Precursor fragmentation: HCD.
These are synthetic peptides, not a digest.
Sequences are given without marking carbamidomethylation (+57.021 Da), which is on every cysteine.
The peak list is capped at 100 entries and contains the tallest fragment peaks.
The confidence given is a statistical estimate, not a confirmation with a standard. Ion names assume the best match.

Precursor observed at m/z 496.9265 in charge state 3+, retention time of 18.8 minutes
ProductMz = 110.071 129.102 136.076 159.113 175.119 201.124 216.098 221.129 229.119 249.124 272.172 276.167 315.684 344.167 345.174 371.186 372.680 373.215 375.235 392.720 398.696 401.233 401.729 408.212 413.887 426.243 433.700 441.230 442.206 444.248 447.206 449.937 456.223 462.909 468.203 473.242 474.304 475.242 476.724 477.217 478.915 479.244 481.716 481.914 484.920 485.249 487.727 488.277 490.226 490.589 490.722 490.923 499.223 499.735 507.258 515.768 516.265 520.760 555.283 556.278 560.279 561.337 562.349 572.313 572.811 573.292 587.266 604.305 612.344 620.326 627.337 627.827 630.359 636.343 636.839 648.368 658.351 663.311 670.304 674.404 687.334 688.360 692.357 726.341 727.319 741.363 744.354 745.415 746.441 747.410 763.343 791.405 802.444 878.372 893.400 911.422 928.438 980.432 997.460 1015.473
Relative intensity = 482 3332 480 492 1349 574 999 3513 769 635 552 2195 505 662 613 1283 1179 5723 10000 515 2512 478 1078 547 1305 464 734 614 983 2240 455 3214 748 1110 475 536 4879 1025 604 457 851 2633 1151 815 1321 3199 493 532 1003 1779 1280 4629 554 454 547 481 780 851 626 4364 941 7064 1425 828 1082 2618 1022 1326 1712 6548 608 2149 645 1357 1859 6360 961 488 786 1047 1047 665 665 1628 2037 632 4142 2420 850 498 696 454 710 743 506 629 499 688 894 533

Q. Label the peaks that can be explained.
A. y1 175.119, internal VT 201.124, internal EV 229.119, y2 276.167, y6-H2O^2 315.684, b6^2 344.167, b3 345.174, b7^2 372.680, y7^2 373.215, y3 375.235, y8-H2O^2 392.720, y8^2 401.729, b4 444.248, y4 474.304, prec-H2O^3 490.923, b5-H2O 555.283, y5 561.337, b5 573.292, y6-H2O 630.359, y6 648.368, b6-NH3 670.304, b6 687.334, b7-H2O 726.341, b7-NH3 727.319, b7 744.354, y7 745.415, y8 802.444, b9-NH3 911.422, b9 928.438, b10-H2O 997.460, b10 1015.473

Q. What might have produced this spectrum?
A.
1) KSEVENGPSSVVTR: 99%

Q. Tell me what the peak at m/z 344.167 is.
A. The signal at m/z 344.167 corresponds to b6^2, namely the first 6 residues (KSEVEN), charge 2+.

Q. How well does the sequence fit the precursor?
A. Calculated m/z 496.9266 implies an error of -0.2 ppm.